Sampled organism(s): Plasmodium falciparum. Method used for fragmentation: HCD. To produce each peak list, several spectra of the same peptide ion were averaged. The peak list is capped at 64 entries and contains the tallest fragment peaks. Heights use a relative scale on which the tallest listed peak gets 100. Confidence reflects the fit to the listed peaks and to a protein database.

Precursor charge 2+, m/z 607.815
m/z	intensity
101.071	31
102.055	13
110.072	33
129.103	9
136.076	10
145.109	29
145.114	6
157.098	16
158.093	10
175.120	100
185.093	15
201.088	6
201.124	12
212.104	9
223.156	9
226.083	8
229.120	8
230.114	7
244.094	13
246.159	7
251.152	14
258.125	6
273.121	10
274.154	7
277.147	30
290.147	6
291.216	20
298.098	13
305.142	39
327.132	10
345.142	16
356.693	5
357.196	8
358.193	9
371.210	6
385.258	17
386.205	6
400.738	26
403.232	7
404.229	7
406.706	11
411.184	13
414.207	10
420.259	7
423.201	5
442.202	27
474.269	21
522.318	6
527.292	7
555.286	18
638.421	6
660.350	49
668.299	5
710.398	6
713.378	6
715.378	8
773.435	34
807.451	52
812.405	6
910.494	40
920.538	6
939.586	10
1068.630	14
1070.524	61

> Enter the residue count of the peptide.
It has 8 residues.

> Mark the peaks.
y1+ +R 175.12, y2+ +D 290.15, y3+ +L 403.23, y4+ +A 474.27, y5+ +W 660.35, y6+ +L 773.44, y7+ +H 910.49, b1+ +[+144.1021]-C[+57.0215] 305.14, b2+ +H 442.20, b3+ +L 555.29, b5+ +WA 812.41, b5++ 406.71, y1-NH3+ 158.09, y2-NH3+ 273.12, y3-NH3+ 386.21, a1+ 277.15, a2+ 414.21, a3+ 527.29, internal-LD-CO 201.12, internal-HL-CO 223.16, internal-LD 229.12, internal-HL 251.15, internal-WA 258.13, internal-LWA 371.21, Imm-H 110.07, cleaved tag 145.11

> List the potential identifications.
[+144.1021]-C[+57.0215]HLWALDR
Match confidence: secure, 99%
Next best: n/a